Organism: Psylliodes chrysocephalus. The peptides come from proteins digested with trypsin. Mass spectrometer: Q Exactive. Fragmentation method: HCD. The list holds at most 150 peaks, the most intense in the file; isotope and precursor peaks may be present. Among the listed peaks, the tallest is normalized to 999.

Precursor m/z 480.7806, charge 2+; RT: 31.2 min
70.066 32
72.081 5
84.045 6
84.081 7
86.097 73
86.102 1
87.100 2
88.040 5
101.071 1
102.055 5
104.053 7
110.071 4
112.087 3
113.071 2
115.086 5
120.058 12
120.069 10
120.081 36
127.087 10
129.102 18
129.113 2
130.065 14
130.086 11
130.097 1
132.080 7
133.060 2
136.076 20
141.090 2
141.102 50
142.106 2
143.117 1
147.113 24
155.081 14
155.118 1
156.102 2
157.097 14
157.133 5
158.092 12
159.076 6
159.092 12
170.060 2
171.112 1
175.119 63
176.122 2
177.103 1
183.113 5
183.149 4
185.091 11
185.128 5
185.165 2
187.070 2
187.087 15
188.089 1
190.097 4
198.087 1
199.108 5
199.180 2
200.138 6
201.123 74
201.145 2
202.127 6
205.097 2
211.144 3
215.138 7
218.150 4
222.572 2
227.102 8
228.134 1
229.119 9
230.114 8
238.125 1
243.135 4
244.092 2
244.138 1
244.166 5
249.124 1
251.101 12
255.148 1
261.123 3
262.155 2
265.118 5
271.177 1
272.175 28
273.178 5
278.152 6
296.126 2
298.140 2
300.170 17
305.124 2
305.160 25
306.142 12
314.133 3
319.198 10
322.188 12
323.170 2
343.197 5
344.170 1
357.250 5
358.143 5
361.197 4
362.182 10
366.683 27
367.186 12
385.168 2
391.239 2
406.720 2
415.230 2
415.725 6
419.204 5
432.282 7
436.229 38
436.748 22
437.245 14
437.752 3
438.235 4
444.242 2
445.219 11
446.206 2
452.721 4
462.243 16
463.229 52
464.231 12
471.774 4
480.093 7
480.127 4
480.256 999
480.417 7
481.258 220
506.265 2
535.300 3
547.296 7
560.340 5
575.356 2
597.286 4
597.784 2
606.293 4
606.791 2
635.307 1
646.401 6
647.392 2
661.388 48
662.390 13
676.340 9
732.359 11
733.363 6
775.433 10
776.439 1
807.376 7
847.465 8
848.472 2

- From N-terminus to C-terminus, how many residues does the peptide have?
  8 amino acid residues.

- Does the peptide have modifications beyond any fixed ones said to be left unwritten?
  No reportable modification.

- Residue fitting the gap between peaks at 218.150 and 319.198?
  The interval measures 101.048 and matches threonine (T), residue mass 101.048.

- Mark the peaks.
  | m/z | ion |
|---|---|
| 84.045 | imm. Q-17 |
| 84.081 | imm. K-17 |
| 86.097 | imm. L/I |
| 87.100 | imm. L/I 13C |
| 101.071 | imm. Q |
| 129.102 | y1-18 |
| 130.086 | y1-17 |
| 147.113 | y1 |
| 159.092 | imm. W |
| 200.138 | y2-18 |
| 201.123 | y2-17 |
| 202.127 | y2-17 13C |
| 218.150 | y2 |
| 272.175 | a2 |
| 273.178 | a2 13C |
| 300.170 | b2 |
| 319.198 | y3 |
| 322.188 | y6-18^2 |
| 343.197 | int(TQL) |
| 415.230 | y7-18^2 |
| 415.725 | y7-17^2 |
| 432.282 | y4 |
| 444.242 | int(TQLT) |
| 471.774 | precursor-18^2 |
| 560.340 | y5 |
| 661.388 | y6 |
| 662.390 | y6 13C |
| 847.465 | y7 |
| 848.472 | y7 13C |

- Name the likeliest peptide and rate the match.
  LWTQLTAK - confident

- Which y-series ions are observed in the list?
  y1, y2, y3, y4, y5, y6 and y7.